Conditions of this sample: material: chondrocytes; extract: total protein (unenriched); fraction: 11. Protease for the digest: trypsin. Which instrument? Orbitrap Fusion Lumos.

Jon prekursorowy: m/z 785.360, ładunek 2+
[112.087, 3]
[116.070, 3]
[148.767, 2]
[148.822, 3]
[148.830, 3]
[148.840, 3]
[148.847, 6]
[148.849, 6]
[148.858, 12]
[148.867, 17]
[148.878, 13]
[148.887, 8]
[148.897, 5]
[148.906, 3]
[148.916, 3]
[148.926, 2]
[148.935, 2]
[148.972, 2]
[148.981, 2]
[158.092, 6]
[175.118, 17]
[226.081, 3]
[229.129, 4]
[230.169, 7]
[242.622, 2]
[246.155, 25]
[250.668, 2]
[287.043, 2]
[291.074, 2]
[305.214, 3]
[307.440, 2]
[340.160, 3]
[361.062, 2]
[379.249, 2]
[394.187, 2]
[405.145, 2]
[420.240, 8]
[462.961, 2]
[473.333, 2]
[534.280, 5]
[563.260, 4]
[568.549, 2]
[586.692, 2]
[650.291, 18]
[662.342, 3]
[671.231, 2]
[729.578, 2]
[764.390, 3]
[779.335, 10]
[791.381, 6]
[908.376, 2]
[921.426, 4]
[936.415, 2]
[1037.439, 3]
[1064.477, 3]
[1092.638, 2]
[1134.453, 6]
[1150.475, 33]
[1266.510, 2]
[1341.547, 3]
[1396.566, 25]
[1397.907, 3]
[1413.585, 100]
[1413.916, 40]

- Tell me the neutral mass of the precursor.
  1568.705 Da, calculated as (m/z − 1.00728) × 2.

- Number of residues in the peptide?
  It contains 11 residues.

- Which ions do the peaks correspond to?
  immonium R-NH3 (112.087), y1-NH3+ (158.092), y1+ (175.118), y2-NH3+ (229.129), y2+ (246.155), intact tag (305.214), internal-ESGM (405.145), b1+ (420.240), b2+ (534.280), y5+ (563.260), y6+ (650.291), b3+ (662.342), y7+ (779.335), b4+ (791.381), y8+ (908.376), b7+ (1064.477), y10+ (1150.475)

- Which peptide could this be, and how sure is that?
  (+304.21)-DNQEESGMEAR
Conf.: very high

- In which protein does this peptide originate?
  CAAX prenyl protease 1 homolog (Zmpste24, Q80W54), residues 293 to 303.

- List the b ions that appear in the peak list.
  b1, b2, b3, b4 and b7.

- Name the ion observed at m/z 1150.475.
  The peak at m/z 1150.475 is assigned to y10+, which represents the last 10 residues (NQEESGMEAR), charge 1+.

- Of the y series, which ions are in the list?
  y1, y2, y5, y6, y7, y8 and y10.